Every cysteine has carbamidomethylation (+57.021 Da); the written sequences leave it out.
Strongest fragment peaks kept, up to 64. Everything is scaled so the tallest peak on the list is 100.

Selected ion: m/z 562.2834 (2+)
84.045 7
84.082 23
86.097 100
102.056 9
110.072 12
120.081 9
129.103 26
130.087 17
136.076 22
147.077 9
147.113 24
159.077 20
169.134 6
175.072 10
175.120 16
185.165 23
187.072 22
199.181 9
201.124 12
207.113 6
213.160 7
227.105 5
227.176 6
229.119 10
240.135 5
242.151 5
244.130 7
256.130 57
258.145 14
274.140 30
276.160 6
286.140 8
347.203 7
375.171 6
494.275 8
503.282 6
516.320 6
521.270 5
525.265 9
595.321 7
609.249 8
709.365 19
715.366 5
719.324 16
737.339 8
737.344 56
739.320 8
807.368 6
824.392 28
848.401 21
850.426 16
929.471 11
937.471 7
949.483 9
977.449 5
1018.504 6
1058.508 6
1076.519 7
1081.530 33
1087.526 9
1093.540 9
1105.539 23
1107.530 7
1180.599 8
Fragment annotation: 147.11 y1 +K; 276.16 y2 +E; 503.28 y4 +LN; 737.34 y6 +PD[Cation:Na]; 850.43 y7 +I; 949.48 y8 +V; 175.07 b2 +SS; 274.14 b3 +V; 848.40 b8; 977.45 b9 +E; 129.10 y1-H2O; 130.09 y1-NH3; 258.15 y2-H2O; 719.32 y6-H2O; 1018.50 y9-H2O; 256.13 b3-H2O; 147.08 a2; 185.17 int VI-CO; 213.16 int VI; 84.05 imm(E-H2O); 84.08 imm(K-NH3); 86.10 imm(L/I); 102.06 imm(E)
Shortlist:
1) SSVIPDLNEK and a sodium ion in place of a proton (+21.982 Da), position not fixed by the fragments, probability 90%
From protein: Biotin carboxylase (SMACR_09567, A0A8S8ZG96)

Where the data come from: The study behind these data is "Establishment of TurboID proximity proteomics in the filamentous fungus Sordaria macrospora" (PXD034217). The sample was sourced from Sordaria macrospora. The study establishes TurboID-based proximity labeling (BioID) in the filamentous fungus Sordaria macrospora, using the STRIPAK complex interactor SCI1 as bait. Four biological replicates of a deletion strain complemented with SCI1-TurboID and four of a control strain expressing free TurboID were biotin-boosted, and biotinylated proteins were affinity-enriched and quantified label-free. Experimental condition: material: mycelium; medium: Sordaria Westergaard's medium with 50 nM biotin and 40 mg/L arginine; time: 4 days growth; treatment: biotin boost 10 µM, 30 min; extract: biotin affinity purification (Strep-Tactin). Cleaved with trypsin. Spectra were acquired on Q Exactive HF. The peak lists were processed by MaxQuant, which moves fragments of known charge to their 1+ m/z.